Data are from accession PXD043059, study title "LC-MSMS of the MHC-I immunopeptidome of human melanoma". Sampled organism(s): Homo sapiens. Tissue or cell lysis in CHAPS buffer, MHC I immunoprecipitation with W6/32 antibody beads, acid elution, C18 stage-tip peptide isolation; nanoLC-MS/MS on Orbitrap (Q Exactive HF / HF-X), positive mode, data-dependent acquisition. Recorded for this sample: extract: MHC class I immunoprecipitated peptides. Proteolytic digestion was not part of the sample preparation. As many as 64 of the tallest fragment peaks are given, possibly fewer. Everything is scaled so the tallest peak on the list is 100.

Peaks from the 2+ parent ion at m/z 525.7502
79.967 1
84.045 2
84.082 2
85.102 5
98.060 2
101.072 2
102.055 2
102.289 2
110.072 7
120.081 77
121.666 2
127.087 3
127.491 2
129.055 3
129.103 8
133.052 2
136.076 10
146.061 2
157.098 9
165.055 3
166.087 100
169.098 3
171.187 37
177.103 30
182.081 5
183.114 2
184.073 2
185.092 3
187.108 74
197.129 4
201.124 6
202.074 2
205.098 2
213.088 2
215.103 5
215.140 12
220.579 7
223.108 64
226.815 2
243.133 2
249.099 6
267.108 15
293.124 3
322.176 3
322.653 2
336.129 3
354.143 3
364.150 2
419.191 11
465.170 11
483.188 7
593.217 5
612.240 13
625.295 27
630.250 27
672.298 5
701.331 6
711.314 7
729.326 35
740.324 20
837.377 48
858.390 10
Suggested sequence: EHSEFVVGF 99%
Mods: none | Explained intensity: 53% | Cleavages seen: 7 of 8 | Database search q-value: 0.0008 | Protein: Uridine 5'-monophosphate synthase (UMPS, P11172) | Observed mass: 1049.486 Da | Residues the ladder does not order: E1-H2
What each peak is:
y1 +F 166.087
y2 +G 223.108
y3 +V 322.176
b2 +EH 267.108
b3 +S 354.143
b4 +E 483.188
b5 +F 630.250
b6 +V 729.326
y2-H2O 205.098
b2-H2O 249.099
b3-H2O 336.129
b4-H2O 465.170
b5-H2O 612.240
b6-H2O 711.314
a1 102.055
a6 701.331
VG-CO internal 129.103
VG internal 157.098
SEF internal 364.150
immonium E-H2O 84.045
immonium H 110.072
immonium F 120.081